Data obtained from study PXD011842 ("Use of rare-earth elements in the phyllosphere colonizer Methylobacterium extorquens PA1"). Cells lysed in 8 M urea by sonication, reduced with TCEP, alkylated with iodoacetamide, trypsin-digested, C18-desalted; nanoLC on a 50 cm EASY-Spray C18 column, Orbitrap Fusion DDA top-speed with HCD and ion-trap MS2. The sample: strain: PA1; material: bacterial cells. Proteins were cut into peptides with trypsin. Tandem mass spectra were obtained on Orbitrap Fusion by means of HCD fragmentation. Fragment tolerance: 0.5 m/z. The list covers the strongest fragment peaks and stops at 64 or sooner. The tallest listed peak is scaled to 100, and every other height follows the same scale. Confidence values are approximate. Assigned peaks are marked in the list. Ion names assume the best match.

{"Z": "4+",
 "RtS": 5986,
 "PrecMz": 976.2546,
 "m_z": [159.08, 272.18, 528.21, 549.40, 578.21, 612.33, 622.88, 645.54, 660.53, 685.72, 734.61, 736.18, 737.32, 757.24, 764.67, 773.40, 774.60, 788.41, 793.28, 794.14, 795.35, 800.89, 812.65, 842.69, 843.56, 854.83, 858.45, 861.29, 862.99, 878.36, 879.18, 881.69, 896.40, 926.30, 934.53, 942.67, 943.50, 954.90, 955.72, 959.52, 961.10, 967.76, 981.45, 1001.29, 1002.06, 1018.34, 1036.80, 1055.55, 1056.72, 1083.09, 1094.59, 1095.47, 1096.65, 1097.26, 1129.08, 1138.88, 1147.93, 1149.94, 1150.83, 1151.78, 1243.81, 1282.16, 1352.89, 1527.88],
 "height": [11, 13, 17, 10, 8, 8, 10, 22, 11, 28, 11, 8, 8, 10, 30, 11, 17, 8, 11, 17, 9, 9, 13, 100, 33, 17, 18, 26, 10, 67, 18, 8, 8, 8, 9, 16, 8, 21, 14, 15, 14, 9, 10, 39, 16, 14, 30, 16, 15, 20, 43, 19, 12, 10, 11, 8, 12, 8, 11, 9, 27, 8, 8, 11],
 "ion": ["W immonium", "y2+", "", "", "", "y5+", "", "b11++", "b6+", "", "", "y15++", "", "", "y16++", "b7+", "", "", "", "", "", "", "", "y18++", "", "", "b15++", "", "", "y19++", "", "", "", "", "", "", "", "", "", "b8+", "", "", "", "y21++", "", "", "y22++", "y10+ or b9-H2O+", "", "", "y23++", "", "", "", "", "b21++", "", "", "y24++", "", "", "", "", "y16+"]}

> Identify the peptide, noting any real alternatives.
KTTAEEIWNDTQGQLDAFVAGVGTGGTVTGVGEVLKPR, firm